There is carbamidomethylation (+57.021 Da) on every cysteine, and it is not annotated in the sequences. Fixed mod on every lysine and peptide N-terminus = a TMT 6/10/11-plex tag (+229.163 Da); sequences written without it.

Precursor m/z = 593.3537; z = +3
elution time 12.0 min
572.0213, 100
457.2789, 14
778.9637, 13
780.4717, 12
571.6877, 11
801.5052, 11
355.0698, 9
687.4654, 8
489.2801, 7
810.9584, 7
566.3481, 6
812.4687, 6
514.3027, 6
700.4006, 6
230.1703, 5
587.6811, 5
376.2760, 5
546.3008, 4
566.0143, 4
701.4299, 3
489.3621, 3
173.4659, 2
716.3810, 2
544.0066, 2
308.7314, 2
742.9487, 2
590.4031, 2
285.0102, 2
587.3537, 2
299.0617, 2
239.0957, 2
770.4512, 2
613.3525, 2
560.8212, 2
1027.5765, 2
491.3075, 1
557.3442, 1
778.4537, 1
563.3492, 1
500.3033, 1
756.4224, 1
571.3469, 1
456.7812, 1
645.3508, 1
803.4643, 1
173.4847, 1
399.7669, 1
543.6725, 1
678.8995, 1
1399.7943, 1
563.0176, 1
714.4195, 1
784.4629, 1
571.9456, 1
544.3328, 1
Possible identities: {"M(ox)KQDNPTLK": 0.99}
Matched intensity: 53%
Cleavages seen: 6 of 8
Observed mass: 1777.039 Da
Order not fixed by the main ion series: K2-D4
Labelled peaks: 572.0213 precursor-CH4SO+++, 801.5052 y5, 687.4654 y4, 489.2801 b4++, 230.1703 cleaved tag, 587.6811 precursor-NH3+++, 376.2760 y1, 546.3008 b5++, 701.4299 y8++, 489.3621 y2, 590.4031 y3, 587.3537 precursor-H2O+++, 1027.5765 y7-NH3, 645.3508 b7++

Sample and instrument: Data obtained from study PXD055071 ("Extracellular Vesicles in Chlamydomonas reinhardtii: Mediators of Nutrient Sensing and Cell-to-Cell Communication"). Sample: Chlamydomonas reinhardtii. Conditions of this sample: material: extracellular vesicles from culture medium. Cleaved with trypsin. Fragment spectra were generated by HCD and measured on Orbitrap Fusion.